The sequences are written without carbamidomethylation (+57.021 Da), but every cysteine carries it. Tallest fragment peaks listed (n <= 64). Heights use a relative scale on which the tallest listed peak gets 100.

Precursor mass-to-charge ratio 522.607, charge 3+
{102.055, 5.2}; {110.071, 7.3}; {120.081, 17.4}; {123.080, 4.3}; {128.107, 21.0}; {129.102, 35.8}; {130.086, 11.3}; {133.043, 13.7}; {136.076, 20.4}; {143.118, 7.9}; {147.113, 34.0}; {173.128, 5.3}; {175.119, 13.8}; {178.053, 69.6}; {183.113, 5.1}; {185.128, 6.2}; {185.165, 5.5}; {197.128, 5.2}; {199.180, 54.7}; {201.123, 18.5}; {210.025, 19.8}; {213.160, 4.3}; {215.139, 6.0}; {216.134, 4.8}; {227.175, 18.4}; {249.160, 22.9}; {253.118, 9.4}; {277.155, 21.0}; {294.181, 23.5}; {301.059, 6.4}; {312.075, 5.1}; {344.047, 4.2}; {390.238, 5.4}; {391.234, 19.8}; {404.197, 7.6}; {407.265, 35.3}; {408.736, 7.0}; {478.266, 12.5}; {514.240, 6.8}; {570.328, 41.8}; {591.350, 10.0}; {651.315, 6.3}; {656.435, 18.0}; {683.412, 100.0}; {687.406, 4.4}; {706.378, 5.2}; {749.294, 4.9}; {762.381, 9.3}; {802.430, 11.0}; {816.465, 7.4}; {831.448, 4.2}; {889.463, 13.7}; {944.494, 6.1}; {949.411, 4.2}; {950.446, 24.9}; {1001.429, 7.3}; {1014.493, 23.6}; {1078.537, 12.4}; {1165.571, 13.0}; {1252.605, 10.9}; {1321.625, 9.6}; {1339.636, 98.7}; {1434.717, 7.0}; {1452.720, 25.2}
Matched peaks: y1 +K (147.113) | y2 +F (294.181) | y3 +P (391.234) | y4 +S (478.266) | y5 +I (591.350) | y6 +D (706.378) | y8 +DE (950.446) | y9 +K (1078.537) | y10 +S (1165.571) | y11 +S (1252.605) | y12 +S (1339.636) | y13 +L (1452.720) | b2 +LL (227.175) | y1-H2O (129.102) | y1-NH3 (130.086) | y2-NH3 (277.155) | y12-H2O (1321.625) | y13-H2O (1434.717) | a2 (199.180) | imm(E) (102.055) | imm(F) (120.081)
ID: LLSSSKDEDISPFK
Conf.: 99%
Modifications: none; Monoisotopic mass: 1564.7985 Da; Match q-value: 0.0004; Precursor neutral mass: 1564.799 Da; Order not shown by the fragments: D7-E8

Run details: Material from Nicotiana benthamiana was analysed. Conditions of this sample: material: leaf nuclear fractions and isolated Cajal bodies; extract: fluorescence-activated sorted nuclei and particles, crosslink reversed; method: label-free, Orbitrap Exploris 480, top20 HCD; pooled peak list. The protease here was trypsin. Note that fragments of known charge are reported as if singly charged.